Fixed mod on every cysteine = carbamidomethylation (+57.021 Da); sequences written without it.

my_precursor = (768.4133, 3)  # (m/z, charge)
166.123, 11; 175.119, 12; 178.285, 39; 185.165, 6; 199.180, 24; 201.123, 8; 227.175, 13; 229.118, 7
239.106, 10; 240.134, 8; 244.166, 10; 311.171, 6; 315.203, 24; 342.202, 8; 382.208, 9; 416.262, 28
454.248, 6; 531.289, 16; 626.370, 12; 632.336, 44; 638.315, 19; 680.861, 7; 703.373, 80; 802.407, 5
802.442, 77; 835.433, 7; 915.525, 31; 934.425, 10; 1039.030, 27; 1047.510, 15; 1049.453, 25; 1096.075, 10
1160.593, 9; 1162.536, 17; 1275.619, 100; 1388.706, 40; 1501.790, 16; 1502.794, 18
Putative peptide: ILDEFTRGDLDILVATDVAAR
How sure: 0.99
Other candidates: n/a
Mods: none; Elemental formula: C101H167N27O34; Calculated monoisotopic mass: 2302.2169 Da; Share of listed intensity explained: 72%; Bonds covered: 12 of 20; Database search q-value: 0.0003; Protein: ATP-dependent RNA helicase RhlB (rhlB, Q8XAT4); Protein's organism: Escherichia coli
Peak identities: 175.119 y1+; 199.180 a2+; 201.123 int LD-CO; 227.175 b2+; 229.118 int LD; 342.202 b3+; 416.262 y4+; 531.289 y5+; 632.336 y6+; 638.315 b11++; 703.373 y7+; 802.442 y8+; 915.525 y9+; 1039.030 y19++; 1047.510 b9+; 1160.593 b10+; 1275.619 b11+; 1388.706 b12+; 1501.790 b13+; 1502.794 b13+ M+1

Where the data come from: Sample source (organism): Escherichia coli. The study develops and validates false-discovery-rate estimation for protein-protein interactions identified by crosslinking mass spectrometry in E. coli. In this dataset, complexes affinity-purified from E. coli K12 strains with endogenously SPA-tagged RpoB, NusG or YacL were crosslinked with the photoactivatable crosslinker sulfo-SDA. Crosslinked peptides were separated by size exclusion and acquired per fraction in duplicate injections to map the binding site of YacL on RNA polymerase. Sample conditions: run type: fraction series; strain: K12; material: affinity pull-down eluate from cell lysate; genotype: SPA-tagged yacL; treatment: anti-FLAG pull-down, bait YacL; extract: sulfo-SDA crosslinked tryptic peptides, peptide size exclusion fraction; fraction: SEC fraction 07. Enzyme: trypsin. Instrument used: Orbitrap Fusion Lumos.